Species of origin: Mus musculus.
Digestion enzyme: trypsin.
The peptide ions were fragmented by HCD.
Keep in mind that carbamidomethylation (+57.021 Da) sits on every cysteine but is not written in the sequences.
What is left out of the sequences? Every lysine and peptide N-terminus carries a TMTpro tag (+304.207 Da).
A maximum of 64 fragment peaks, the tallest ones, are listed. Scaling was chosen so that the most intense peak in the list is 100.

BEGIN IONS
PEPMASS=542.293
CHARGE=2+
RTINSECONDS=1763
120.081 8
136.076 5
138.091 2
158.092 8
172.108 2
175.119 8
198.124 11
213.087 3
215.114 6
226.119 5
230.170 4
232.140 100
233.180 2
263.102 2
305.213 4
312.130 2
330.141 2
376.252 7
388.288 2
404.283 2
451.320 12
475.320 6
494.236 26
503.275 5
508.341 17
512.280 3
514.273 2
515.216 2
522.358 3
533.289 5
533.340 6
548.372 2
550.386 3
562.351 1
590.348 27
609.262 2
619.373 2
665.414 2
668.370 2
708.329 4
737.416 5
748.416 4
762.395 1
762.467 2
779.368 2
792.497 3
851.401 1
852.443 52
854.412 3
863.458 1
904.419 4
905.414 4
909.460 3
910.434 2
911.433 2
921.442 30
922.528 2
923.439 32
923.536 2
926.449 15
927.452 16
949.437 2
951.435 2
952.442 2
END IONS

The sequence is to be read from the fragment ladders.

The neutral mass calculated from the precursor m/z 542.293 and charge 2+ is 1082.571 Da.

y ladder, starting at 19.018 for water plus a proton, read from the C-terminus:
y1 175.119: +156.101 = R
y2 232.140: +57.021 = G
y4 494.236: +262.096 = possibly D + F, or M + M (order not shown)
y5 609.262: +115.026 = D
y6 708.329: +99.067 = V
From the final y ion to the full peptide (MH+): 375.25 = A with the terminal +304.21

b series, N-terminal residue first, counted from a proton (1.007):
b1 376.252: +375.245 = A with the terminal +304.21
b2 475.320: +99.068 = V
b3 590.348: +115.028 = D
b4 737.416: +147.068 = F
b5 852.443: +115.027 = D
b6 909.460: +57.017 = G
Step from the last b ion to MH+ less water: 156.11 = R

Match = AVDFDGR, mass (calc.) = 1082.568 Da.

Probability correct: 0.99
Ion assignments:
mz,ion
175.12,y1
232.14,y2
494.24,y4
609.26,y5
708.33,y6
376.25,b1
475.32,b2
590.35,b3
737.42,b4
852.44,b5
909.46,b6
158.09,y1-NH3
215.11,y2-NH3
330.14,y3-NH3
562.35,a3
533.29,precursor-H2O^2+
263.10,internal-DF
120.08,imm. F
305.21,cleaved tag